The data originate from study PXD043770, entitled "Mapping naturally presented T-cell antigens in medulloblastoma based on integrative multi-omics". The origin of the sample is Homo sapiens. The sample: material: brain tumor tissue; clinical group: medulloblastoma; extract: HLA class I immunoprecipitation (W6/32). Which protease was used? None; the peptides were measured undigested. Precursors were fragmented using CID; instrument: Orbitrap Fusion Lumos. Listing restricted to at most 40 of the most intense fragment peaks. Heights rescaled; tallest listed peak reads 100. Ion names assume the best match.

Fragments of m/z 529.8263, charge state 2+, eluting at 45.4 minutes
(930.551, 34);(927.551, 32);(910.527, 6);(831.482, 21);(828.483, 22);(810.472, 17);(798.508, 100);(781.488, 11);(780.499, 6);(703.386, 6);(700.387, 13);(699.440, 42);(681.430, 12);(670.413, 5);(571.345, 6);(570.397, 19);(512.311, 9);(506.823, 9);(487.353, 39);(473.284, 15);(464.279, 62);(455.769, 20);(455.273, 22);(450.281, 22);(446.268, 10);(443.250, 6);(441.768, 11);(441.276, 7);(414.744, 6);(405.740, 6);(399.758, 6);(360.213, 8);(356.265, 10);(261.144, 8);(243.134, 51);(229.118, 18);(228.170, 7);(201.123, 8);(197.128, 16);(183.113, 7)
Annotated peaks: [(261.144, "y(2)"), (360.213, "y(3)"), (703.386, "y(6)"), (831.482, "y(7)"), (930.551, "y(8)"), (228.170, "b(2)"), (356.265, "b(3)"), (570.397, "b(5)"), (699.440, "b(6)"), (798.508, "b(7)"), (399.758, "b(7)++"), (927.551, "b(8)"), (464.279, "b(8)++"), (243.134, "y(2)-H2O"), (681.430, "b(6)-H2O"), (780.499, "b(7)-H2O"), (781.488, "b(7)-NH3"), (910.527, "b(8)-NH3"), (455.273, "b(8)-H2O++"), (455.769, "b(8)-NH3++"), (201.123, "internal-EV-CO"), (229.118, "internal-EV"), (443.250, "internal-TLEV")]
Best hit: KVKTLEVEI
Confidence in the match: 99%
PTMs: none
Calculated mass: 1057.6383 Da
Precursor mass error: -0.2 ppm
Share of listed intensity explained: 70%
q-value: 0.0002
Species: Homo sapiens